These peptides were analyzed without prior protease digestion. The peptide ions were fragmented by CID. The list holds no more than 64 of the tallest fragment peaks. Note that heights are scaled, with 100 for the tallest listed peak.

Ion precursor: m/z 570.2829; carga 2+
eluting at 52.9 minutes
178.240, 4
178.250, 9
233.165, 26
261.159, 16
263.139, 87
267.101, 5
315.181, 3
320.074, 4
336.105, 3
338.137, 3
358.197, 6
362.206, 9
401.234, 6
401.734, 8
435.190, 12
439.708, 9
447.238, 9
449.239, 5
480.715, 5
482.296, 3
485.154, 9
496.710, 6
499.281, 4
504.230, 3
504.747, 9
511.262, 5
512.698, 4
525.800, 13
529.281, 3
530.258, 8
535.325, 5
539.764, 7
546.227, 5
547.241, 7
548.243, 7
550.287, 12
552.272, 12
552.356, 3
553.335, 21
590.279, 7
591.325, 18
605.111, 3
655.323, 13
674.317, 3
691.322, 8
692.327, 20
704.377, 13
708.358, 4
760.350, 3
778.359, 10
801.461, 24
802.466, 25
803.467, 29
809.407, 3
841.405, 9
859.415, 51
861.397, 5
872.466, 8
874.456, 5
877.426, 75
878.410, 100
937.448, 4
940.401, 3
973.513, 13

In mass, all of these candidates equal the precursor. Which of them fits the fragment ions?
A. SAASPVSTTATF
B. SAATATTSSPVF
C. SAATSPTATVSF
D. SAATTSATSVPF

Answer: D
The b and y ion matches total 0 for A, 5 for B, 1 for C and 10 for D.

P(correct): 0.99
Ion assignments: 263.139 y2, 362.206 y3, 449.239 y4, 550.287 y5, 708.358 y7, 809.407 y8, 590.279 b7, 691.322 b8, 778.359 b9, 877.426 b10, 760.350 b9-H2O, 859.415 b10-H2O